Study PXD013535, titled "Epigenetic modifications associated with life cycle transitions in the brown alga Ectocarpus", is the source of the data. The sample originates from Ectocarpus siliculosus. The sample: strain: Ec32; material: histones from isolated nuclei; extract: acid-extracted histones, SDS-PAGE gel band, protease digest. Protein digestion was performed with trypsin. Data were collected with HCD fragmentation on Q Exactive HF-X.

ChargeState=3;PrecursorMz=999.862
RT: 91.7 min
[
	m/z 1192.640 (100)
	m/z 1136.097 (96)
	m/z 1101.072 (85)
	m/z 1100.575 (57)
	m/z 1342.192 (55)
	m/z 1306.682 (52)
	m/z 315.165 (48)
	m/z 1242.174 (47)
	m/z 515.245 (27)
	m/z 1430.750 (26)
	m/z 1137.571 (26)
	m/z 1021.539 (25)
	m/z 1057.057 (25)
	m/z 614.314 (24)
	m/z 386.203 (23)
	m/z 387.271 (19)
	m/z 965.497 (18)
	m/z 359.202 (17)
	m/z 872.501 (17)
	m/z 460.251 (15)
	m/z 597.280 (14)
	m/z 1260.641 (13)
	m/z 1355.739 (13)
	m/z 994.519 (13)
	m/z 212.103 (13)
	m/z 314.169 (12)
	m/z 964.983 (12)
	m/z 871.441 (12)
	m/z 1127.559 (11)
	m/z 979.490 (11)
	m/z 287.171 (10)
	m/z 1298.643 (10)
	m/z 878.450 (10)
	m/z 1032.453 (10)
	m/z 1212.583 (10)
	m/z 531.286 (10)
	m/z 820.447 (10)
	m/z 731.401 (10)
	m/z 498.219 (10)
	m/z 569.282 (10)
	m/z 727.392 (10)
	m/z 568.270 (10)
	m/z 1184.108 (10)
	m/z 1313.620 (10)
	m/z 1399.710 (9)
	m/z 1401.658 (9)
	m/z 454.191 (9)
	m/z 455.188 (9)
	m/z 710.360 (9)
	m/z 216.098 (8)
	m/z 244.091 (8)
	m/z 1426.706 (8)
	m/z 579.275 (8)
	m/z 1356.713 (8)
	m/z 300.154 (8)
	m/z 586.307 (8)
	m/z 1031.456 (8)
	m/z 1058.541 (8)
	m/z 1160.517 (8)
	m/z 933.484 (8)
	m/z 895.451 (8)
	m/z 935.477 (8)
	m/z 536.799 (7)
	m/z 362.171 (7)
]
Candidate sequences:
- SNIAEVLASALC(cam)ERQPGLTDKIEDVLR	99%
Theoretical neutral mass: 2996.5601 Da; Matched intensity: 67%; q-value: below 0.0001; Taxon: Ectocarpus siliculosus; Order not fixed by the main ion series: S1-I3, C12-E13, R14-Q15, P16-K21, E23-D24, V25-R27
Ions assigned:
m/z 287.171: a3
m/z 300.154: int(AEV)
m/z 314.169: int(IAE)
m/z 315.165: b3
m/z 386.203: b4
m/z 387.271: y3
m/z 498.219: b5-17
m/z 515.245: b5
m/z 597.280: b6-17
m/z 614.314: b6
m/z 710.360: b7-17
m/z 727.392: b7
m/z 820.447: y14^2+
m/z 964.983: y16^2+
m/z 1021.539: y17^2+
m/z 1057.057: y18^2+
m/z 1100.575: y19^2+
m/z 1101.072: y19^2+ M+1
m/z 1127.559: b21^2+
m/z 1136.097: y20^2+
m/z 1184.108: b22^2+
m/z 1192.640: y21^2+
m/z 1212.583: b12-17
m/z 1242.174: y22^2+
m/z 1306.682: y23^2+
m/z 1342.192: y24^2+
m/z 1355.739: y12